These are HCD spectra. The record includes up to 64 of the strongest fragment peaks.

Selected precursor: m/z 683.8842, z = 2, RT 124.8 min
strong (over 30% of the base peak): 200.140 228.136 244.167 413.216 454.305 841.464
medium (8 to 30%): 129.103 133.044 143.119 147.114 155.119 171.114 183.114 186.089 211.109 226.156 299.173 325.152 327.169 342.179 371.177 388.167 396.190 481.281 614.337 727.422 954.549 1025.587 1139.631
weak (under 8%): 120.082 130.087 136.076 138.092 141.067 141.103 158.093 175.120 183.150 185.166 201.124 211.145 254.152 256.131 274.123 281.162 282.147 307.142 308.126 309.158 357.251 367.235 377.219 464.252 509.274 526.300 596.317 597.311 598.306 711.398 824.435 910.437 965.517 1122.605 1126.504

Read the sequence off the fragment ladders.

Precursor at m/z 683.8842 and 2+, hence neutral mass 1365.754 Da.

Take water plus a proton (19.018) as the start and read the y series from the C-terminus:
y1 147.114: +128.096 = K
y2 244.167: +97.053 = P
y3 357.251: +113.084 = L/I
y4 454.305: +97.054 = P
y5 614.337: +160.032 = C(+57.02)
y6 727.422: +113.085 = L/I
y7 841.464: +114.042 = N
y8 954.549: +113.085 = L/I
y9 1025.587: +71.038 = A
y10 1139.631: +114.044 = N
From the final y ion to the whole peptide (MH+): 227.13 = a gap that could be A + R, or L/I + N, or Q + V

b series read N-terminus first; origin at a proton (1.007):
b2 228.136: +227.129 = a gap that could be A + R, or L/I + N, or Q + V
b3 342.179: +114.043 = N
b4 413.216: +71.037 = A
b5 526.300: +113.084 = L/I

Sequence with mass gaps: <227.129>NALNLC[Carbamidomethyl]PLPK. L is written for L/I.

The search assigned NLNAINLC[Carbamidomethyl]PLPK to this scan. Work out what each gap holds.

NL accounts for the 227.129 gap (calc. 227.127).
The peptide's calculated mass is 1365.744 Da.

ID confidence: 0.99
Interpreted peaks: 129.103 = y1-H2O, 130.087 = y1-NH3, 133.044 = imm C(cam), 147.114 = y1, 158.093 = int(NA-CO), 183.150 = int(PL-CO), 186.089 = int(NA), 200.140 = a2, 211.109 = b2-NH3, 211.145 = int(PL), 226.156 = y2-H2O, 228.136 = b2, 244.167 = y2, 274.123 = int(LC[Carbamidomethyl]), 299.173 = int(LNA), 325.152 = b3-NH3, 342.179 = b3, 357.251 = y3, 371.177 = int(LC[Carbamidomethyl]P), 388.167 = int(NLC[Carbamidomethyl]), 396.190 = b4-NH3, 413.216 = b4, 454.305 = y4, 509.274 = b5-NH3, 526.300 = b5, 597.311 = y5-NH3, 614.337 = y5, 727.422 = y6, 824.435 = y7-NH3, 841.464 = y7, 954.549 = y8, 1025.587 = y9, 1122.605 = y10-NH3, 1139.631 = y10